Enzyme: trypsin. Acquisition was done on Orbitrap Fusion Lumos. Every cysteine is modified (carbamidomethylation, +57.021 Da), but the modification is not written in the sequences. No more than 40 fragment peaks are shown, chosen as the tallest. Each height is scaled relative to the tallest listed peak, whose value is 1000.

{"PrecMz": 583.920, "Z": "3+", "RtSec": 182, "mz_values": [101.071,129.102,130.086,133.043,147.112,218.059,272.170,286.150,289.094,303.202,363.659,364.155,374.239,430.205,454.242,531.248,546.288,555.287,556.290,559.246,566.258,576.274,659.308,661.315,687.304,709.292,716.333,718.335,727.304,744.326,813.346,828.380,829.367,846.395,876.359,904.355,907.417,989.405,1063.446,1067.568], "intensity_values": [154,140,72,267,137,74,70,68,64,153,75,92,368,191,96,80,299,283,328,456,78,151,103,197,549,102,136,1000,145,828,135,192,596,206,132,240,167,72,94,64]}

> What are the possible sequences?
SRGEEQGCQGDGDAGVK
Estimated confidence: 99%

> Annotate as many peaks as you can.
Q immonium 101.071, y1-H2O 129.102, y1-NH3 130.086, C(cam) immonium 133.043, y1 147.112, internal-GC 218.059, internal-CQ 289.094, y3 303.202, b7-H2O^2 363.659, b7-NH3^2 364.155, y4 374.239, b4 430.205, a5 531.248, y6 546.288, b5 559.246, a6 659.308, y7 661.315, b6 687.304, a7 716.333, y8 718.335, b7-NH3 727.304, b7 744.326, y9-H2O 828.380, y9-NH3 829.367, y9 846.395, a8 876.359, b8 904.355, y10-NH3 989.405, y11 1063.446

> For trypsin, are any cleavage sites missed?
1, located after R2.

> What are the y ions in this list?
y1, y3, y4, y6, y7, y8, y9 and y11.

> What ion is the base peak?
Assignment for m/z 718.335: y8, i.e. the last 8 residues (GDGDAGVK), charge 1+.